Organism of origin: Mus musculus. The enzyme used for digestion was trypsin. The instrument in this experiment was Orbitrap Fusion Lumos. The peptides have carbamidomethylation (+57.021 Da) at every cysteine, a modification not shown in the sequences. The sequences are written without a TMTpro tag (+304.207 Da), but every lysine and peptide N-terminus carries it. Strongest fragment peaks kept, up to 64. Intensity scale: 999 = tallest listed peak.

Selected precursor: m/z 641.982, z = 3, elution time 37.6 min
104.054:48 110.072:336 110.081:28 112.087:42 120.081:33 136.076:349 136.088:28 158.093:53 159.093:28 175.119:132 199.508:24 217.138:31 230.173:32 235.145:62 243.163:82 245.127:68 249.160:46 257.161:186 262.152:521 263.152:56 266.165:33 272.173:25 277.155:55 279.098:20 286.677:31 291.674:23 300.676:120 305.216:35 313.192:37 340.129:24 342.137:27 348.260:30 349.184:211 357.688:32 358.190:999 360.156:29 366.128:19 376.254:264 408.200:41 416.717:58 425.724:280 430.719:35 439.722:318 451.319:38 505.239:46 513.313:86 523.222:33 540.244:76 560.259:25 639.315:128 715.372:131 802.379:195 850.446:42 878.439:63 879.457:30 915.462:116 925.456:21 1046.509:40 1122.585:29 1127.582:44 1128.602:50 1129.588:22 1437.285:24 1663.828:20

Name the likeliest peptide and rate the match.
AHSDYMLYVYDSR - 99%

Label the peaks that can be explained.
- 104.054: Imm-M
- 110.072: Imm-H
- 112.087: Imm-R-NH3
- 136.076: Imm-Y
- 158.093: y1-NH3
- 175.119: y1
- 245.127: y2-NH3
- 249.160: internal LY-CO
- 257.161: b2^2
- 262.152: y2
- 277.155: internal LY
- 279.098: internal DY
- 291.674: b3-H2O^2
- 300.676: b3^2
- 305.216: tag ion
- 340.129: internal HSD
- 348.260: a1
- 349.184: b4-H2O^2
- 358.190: b4^2
- 360.156: y3-NH3
- 376.254: b1
- 408.200: internal YML
- 430.719: b5-H2O^2
- 439.722: b5^2
- 505.239: b6^2
- 513.313: b2
- 523.222: y4-NH3
- 540.244: y4
- 639.315: y5
- 715.372: b4
- 802.379: y6
- 850.446: a5
- 878.439: b5
- 915.462: y7
- 1046.509: y8